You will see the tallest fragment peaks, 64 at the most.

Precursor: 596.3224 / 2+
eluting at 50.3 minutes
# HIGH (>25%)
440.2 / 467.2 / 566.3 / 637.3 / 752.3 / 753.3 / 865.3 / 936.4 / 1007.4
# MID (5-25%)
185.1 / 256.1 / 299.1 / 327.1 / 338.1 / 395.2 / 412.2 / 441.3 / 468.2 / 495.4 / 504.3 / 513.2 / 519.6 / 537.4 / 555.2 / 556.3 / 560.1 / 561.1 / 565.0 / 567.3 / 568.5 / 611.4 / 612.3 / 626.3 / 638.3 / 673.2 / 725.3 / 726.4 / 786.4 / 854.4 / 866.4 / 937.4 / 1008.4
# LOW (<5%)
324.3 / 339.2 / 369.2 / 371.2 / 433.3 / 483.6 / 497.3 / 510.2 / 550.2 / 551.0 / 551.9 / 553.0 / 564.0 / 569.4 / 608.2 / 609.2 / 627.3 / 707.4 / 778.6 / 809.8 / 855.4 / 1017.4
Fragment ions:
m/z 752.3: y6
m/z 865.3: y7
m/z 467.2: y3
m/z 566.3: y4
m/z 1007.4: y9
m/z 637.3: y5
m/z 753.3: y6 M+1
m/z 936.4: y8
m/z 440.2: b5
m/z 327.1: b4
m/z 725.3: b8
m/z 338.1: y2
m/z 866.4: y7 M+1
m/z 256.1: b3
m/z 504.3: y9++
m/z 555.2: b6
m/z 1008.4: y9 M+1
m/z 626.3: b7
m/z 567.3: y4 M+1
m/z 412.2: a5
m/z 854.4: b9
m/z 468.2: y3 M+1
m/z 937.4: y8 M+1
m/z 638.3: y5 M+1
m/z 726.4: b8 M+1
m/z 556.3: b6 M+1
m/z 299.1: a4
m/z 185.1: b2
m/z 441.3: b5 M+1
m/z 627.3: b7 M+1
m/z 1017.4: b10
m/z 855.4: b9 M+1
m/z 707.4: b8-H2O
m/z 433.3: y7++
m/z 608.2: b7-H2O
Assignment: ALAALDAVEYR
Reliability: 99%
Modified residues: none; Chemical formula: C53H86N14O17; Theoretical neutral mass: 1190.6295 Da; Precursor mass error: +0.6 ppm; Matched intensity: 83%; Bonds covered: 9 of 10; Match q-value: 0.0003; Taxon: Trypanosoma cruzi; Order not fixed by the main ion series: A1-L2

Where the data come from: The sample analysed here came from Trypanosoma cruzi Dm28c. The sample: strain: Dm28c; treatment: pull-down bait TcSub2. Proteolytic enzyme: trypsin. Instrument of acquisition: LTQ Orbitrap XL ETD. Fragment tolerance: 0.5 m/z.